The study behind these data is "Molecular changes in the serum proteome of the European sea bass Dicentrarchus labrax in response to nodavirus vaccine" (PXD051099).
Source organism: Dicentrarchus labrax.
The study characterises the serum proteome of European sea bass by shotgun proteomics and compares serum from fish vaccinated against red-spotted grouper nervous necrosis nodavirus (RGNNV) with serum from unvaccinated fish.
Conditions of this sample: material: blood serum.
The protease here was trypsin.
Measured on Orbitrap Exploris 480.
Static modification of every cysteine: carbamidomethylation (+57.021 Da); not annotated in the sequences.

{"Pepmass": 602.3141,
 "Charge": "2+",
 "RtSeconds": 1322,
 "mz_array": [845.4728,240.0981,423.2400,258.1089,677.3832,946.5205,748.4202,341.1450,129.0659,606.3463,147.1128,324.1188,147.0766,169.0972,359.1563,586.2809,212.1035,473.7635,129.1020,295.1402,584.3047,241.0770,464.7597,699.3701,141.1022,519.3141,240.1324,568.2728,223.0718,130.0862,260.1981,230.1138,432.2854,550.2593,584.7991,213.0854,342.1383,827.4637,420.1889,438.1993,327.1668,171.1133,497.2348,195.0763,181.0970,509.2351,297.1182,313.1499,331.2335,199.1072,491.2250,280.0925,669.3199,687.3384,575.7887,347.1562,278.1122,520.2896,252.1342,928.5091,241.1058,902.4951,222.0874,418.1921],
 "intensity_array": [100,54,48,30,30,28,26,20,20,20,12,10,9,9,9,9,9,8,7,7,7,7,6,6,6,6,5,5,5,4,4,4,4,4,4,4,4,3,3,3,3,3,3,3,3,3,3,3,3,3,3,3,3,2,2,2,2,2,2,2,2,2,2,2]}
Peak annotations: 129.1020 y1-H2O, 130.0862 y1-NH3, 141.1022 int. PA-CO, 147.1128 y1, 169.0972 int. PA, 171.1133 int. TP-CO, 181.0970 int. TP-H2O, 199.1072 int. TP, 230.1138 a2, 240.0981 b2-H2O, 240.1324 int. PAA, 258.1089 b2, 260.1981 y2, 327.1668 int. QTP, 331.2335 y3, 341.1450 b3-H2O, 347.1562 int. ASST, 359.1563 b3, 423.2400 y9(2+), 432.2854 y4, 438.1993 b4-H2O, 464.7597 y10-H2O(2+), 473.7635 y10(2+), 509.2351 b5-H2O, 519.3141 y5, 606.3463 y6, 677.3832 y7, 748.4202 y8, 827.4637 y9-H2O, 845.4728 y9, 928.5091 y10-H2O, 946.5205 y10
Proposed sequence: EQTPAASSTAIK (very strong, 99%)
Modified residues: none
Chemical formula: C50H86N14O20
Cleavages seen: 10 of 11
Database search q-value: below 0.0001
Residues whose order the peaks leave open: E1-Q2